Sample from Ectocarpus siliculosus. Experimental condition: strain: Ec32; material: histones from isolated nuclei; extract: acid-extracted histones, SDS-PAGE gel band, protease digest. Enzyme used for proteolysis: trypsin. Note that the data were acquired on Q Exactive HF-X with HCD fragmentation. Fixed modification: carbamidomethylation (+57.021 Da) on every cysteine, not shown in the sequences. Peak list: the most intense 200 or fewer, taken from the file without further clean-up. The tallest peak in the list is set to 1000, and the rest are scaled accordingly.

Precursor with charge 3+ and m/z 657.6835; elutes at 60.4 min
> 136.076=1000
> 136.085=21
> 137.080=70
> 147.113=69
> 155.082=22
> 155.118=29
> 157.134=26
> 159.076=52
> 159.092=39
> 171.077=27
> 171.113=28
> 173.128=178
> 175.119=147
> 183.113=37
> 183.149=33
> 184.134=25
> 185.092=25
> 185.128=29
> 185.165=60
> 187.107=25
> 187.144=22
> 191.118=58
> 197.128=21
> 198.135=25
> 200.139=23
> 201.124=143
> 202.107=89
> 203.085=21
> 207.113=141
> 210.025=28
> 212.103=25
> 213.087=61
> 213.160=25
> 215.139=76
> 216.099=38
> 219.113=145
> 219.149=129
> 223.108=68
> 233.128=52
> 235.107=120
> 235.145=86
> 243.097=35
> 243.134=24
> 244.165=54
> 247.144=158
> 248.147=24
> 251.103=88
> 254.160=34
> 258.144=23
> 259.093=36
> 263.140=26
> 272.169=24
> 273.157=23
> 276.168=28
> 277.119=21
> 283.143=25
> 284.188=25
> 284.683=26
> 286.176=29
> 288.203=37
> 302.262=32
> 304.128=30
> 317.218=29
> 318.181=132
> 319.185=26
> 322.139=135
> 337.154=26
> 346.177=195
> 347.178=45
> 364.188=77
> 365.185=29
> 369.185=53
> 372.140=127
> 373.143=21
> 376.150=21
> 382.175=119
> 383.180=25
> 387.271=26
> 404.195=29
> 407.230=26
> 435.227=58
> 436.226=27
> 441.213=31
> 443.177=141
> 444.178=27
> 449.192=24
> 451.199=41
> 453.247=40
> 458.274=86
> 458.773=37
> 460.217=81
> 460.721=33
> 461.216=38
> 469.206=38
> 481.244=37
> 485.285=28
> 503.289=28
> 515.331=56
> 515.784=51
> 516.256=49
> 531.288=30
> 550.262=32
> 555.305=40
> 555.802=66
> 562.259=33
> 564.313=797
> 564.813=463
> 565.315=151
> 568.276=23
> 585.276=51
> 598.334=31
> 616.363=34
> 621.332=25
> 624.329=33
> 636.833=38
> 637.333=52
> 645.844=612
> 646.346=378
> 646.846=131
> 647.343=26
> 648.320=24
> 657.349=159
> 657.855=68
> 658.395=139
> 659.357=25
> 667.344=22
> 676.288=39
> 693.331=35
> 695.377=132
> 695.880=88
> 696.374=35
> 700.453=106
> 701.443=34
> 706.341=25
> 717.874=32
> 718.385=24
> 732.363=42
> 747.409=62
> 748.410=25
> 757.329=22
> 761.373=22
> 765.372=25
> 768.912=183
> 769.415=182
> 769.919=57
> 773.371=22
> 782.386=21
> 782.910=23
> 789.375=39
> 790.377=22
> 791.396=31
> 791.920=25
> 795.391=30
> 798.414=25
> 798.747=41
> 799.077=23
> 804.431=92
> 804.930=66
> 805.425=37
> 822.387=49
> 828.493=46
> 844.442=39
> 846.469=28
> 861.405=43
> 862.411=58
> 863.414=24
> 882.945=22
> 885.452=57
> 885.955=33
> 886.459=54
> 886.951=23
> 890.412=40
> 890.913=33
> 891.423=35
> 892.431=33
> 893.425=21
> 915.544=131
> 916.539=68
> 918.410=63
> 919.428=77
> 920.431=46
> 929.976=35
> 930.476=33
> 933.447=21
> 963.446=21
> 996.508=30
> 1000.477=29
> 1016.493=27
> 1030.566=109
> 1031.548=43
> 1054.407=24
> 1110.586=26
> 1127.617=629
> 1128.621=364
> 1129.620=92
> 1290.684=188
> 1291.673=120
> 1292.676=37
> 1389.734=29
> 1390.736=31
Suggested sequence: LSYAFVYPDSQGKQVLR
Reliability: very high, 99%
Other contenders: none
Modifications: none | Calculated mass: 1970.0262 Da | Mass error: +1.3 ppm | Intensity explained: 65% | Bond coverage: 13 of 16 | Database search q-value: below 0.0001 | Protein match: Histone deacetylase complex subunit SAP18 (Esi_0143_0003, D7FKB0) | Species: Ectocarpus siliculosus | Neutral mass: 1970.029 Da
Ion assignments: 136.08 -> imm(Y); 137.08 -> imm(Y) M+1; 173.13 -> a2; 175.12 -> y1; 183.11 -> b2-H2O; 185.09 -> internal PD-CO; 185.17 -> internal VL-CO; 191.12 -> internal AF-CO; 201.12 -> b2; 207.11 -> internal YA-CO; 213.09 -> internal PD; 213.16 -> internal VL; 216.10 -> internal SQ; 219.11 -> internal AF; 219.15 -> internal FV-CO; 223.11 -> internal SY-CO; 235.11 -> internal YA; 235.15 -> internal VY-CO; 247.14 -> internal FV; 248.15 -> internal FV M+1; 251.10 -> internal SY; 263.14 -> internal VY; 288.20 -> y2; 304.13 -> internal SYA-H2O; 318.18 -> internal AFV; 319.19 -> internal AFV M+1; 322.14 -> internal SYA; 346.18 -> b3-H2O; 347.18 -> b3-H2O M+1; 364.19 -> b3; 376.15 -> internal YPD; 382.18 -> internal YAF; 383.18 -> internal YAF M+1; 387.27 -> y3; 407.23 -> a4; 435.23 -> b4; 436.23 -> b4 M+1; 458.27 -> y8++; 458.77 -> y8++ M+1; 469.21 -> internal SYAF; 481.24 -> internal YAFV; 515.33 -> y4; 515.78 -> y9++; 555.31 -> y10-H2O++; 555.80 -> y10-NH3++; 564.31 -> y10++; 564.81 -> y10++ M+1; 565.32 -> y10++ M+2; 636.83 -> y11-H2O++; 637.33 -> y11-NH3++; 645.84 -> y11++; 646.35 -> y11++ M+1; 646.85 -> y11++ M+2; 647.34 -> y11++ M+3; 695.38 -> y12++; 695.88 -> y12++ M+1; 700.45 -> y6; 768.91 -> y13++; 769.42 -> y13++ M+1; 769.92 -> y13++ M+2; 804.43 -> y14++; 804.93 -> y14++ M+1; 805.43 -> y14++ M+2; 915.54 -> y8; 1030.57 -> y9; 1110.59 -> y10-NH3; 1127.62 -> y10; 1128.62 -> y10 M+1; 1129.62 -> y10 M+2; 1290.68 -> y11